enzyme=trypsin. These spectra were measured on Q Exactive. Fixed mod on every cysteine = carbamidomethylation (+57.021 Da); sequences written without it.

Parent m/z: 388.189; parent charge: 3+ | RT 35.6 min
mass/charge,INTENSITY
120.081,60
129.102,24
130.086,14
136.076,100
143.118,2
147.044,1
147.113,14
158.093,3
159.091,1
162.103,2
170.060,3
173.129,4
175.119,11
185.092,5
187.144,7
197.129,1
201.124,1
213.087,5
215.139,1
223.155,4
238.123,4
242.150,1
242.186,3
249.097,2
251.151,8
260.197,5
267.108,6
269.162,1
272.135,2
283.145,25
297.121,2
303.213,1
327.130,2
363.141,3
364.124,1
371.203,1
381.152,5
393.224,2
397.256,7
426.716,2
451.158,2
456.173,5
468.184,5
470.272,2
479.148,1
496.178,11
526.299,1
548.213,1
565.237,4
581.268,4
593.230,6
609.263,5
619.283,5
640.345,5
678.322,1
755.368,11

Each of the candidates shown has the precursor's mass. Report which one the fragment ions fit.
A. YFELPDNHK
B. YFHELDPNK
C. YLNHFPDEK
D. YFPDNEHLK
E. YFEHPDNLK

D - YFPDNEHLK.

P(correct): 0.99
Fragment assignments:
136.08 → Imm-Y
120.08 → Imm-F
283.15 → a2+
129.10 → y1-H2O+
147.11 → y1+
130.09 → y1-NH3+
755.37 → y6+
496.18 → internal DNEH
251.15 → internal HL
397.26 → y3+
593.23 → internal PDNEH
267.11 → internal EH
213.09 → internal PD
381.15 → internal NEH
640.35 → y5+
185.09 → internal PD-CO
260.20 → y2+
456.17 → internal PDNE
223.16 → internal HL-CO
363.14 → internal NEH-H2O
242.19 → y2-H2O+
327.13 → internal PDN
426.72 → y7++
249.10 → internal EH-H2O
526.30 → y4+